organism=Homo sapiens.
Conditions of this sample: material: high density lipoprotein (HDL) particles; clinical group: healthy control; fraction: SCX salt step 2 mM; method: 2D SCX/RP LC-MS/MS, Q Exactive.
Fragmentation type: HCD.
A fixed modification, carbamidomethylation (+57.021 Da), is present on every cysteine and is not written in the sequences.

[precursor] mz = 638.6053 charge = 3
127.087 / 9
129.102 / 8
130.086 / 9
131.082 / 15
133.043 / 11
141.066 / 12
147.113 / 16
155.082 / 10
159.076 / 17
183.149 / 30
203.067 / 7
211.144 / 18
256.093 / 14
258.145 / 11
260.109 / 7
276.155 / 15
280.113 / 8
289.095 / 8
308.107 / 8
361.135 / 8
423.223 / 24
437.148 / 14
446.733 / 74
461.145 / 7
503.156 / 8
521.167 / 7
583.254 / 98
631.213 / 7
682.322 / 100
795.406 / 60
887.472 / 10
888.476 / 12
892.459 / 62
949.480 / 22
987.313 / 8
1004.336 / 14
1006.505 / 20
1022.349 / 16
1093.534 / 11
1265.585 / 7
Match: GTDSCQGDSGGPLVCFEK [0.99]
Modifications: only the fixed ones
Theoretical neutral mass: 1912.7931 Da
Bond coverage: 14 of 17
Observed mass: 1912.794 Da
Residues whose order the peaks leave open: G1-T2, D3-S4, G7-D8
Marked peaks:
127.087 / 9 GP-CO internal
129.102 / 8 y_1-H2O
130.086 / 9 y_1-NH3
131.082 / 15 a_2
133.043 / 11 imm C(cam)
141.066 / 12 b_2-H2O
147.113 / 16 y_1
155.082 / 10 GP internal
159.076 / 17 b_2
183.149 / 30 PL-CO internal
203.067 / 7 DS internal
211.144 / 18 PL internal
256.093 / 14 b_3-H2O
258.145 / 11 y_2-H2O
260.109 / 7 ?
276.155 / 15 y_2
280.113 / 8 CF-CO internal
289.095 / 8 CQ internal
308.107 / 8 CF internal
361.135 / 8 b_4
423.223 / 24 y_3
437.148 / 14 CFE internal
446.733 / 74 y_7 2+
461.145 / 7 CQGD internal
503.156 / 8 b_5-H2O
521.167 / 7 b_5
583.254 / 98 y_4
631.213 / 7 b_6-H2O
682.322 / 100 y_5
795.406 / 60 y_6
887.472 / 10 ?
888.476 / 12 ?
892.459 / 62 y_7
949.480 / 22 y_8
987.313 / 8 ?
1004.336 / 14 b_11-H2O
1006.505 / 20 y_9
1022.349 / 16 b_11
1093.534 / 11 y_10
1265.585 / 7 y_12